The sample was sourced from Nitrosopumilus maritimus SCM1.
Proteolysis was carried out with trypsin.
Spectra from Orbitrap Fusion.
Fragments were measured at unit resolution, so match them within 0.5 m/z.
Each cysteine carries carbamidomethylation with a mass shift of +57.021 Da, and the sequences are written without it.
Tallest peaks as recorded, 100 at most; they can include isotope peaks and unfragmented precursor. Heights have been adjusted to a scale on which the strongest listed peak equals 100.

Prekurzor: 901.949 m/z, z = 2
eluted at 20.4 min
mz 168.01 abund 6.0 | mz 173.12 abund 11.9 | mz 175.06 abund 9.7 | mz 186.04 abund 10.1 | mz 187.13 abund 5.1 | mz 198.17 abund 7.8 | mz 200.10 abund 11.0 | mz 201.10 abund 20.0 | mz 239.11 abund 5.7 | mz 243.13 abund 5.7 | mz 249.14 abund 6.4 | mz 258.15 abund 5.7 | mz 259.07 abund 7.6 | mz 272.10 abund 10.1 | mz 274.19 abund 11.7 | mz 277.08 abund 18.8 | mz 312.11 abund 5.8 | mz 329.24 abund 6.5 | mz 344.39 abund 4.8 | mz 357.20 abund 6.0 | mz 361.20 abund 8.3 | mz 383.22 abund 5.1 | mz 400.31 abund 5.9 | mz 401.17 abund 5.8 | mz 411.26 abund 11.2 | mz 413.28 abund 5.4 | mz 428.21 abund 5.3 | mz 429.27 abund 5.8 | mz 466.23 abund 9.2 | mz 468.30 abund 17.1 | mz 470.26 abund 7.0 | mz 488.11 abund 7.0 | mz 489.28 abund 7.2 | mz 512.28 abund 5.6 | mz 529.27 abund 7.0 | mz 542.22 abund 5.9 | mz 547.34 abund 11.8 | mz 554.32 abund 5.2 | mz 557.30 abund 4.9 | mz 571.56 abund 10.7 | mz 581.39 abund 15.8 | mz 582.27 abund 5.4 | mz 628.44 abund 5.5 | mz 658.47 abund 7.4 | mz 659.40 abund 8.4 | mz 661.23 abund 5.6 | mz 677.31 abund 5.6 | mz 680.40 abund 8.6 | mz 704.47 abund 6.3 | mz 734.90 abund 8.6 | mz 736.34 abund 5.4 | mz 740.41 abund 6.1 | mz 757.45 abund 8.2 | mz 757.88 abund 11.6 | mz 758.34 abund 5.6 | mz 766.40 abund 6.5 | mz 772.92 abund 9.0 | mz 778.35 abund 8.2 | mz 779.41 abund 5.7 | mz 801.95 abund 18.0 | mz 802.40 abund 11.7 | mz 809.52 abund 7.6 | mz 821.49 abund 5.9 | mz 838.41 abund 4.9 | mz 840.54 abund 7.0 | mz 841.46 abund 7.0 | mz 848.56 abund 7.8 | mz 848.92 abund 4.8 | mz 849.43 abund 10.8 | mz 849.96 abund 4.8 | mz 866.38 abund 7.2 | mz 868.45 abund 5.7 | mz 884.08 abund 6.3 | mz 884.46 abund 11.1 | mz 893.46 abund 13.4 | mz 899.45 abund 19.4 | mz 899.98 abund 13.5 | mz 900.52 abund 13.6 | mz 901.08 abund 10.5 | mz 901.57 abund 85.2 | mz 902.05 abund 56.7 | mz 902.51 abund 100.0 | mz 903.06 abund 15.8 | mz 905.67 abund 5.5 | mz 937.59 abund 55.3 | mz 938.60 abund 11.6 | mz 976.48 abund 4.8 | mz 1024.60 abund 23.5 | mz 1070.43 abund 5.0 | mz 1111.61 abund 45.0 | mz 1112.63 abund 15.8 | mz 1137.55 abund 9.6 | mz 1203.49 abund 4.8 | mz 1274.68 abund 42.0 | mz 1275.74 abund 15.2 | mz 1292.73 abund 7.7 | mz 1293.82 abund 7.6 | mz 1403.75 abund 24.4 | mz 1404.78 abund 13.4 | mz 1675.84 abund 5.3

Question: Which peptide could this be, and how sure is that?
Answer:
#1 SIAQEYSSPCVIGHVR (0.99)

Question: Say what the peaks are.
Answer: a2+ (173.12), y1+ (175.06), b2+ (201.10), b3+ (272.10), y2+ (274.19), b4-NH3+ (383.22), b4+ (400.31), y3+ (411.26), y4+ (468.30), b5-NH3+ (512.28), b5+ (529.27), y5+ (581.39), y5+ M+1 (582.27), y6+ (680.40), y13++ (766.40), b7+ (779.41), y14++ (801.95), a8+ (838.41), y7+ (840.54), b8-NH3+ (849.43), b8+ (866.38), y8+ (937.59), y8+ M+1 (938.60), y9+ (1024.60), y10+ (1111.61), y10+ M+1 (1112.63), y11+ (1274.68), y11+ M+1 (1275.74), y12+ (1403.75), y12+ M+1 (1404.78)

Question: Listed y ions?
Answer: y1, y2, y3, y4, y5, y6, y7, y8, y9, y10, y11, y12, y13 and y14.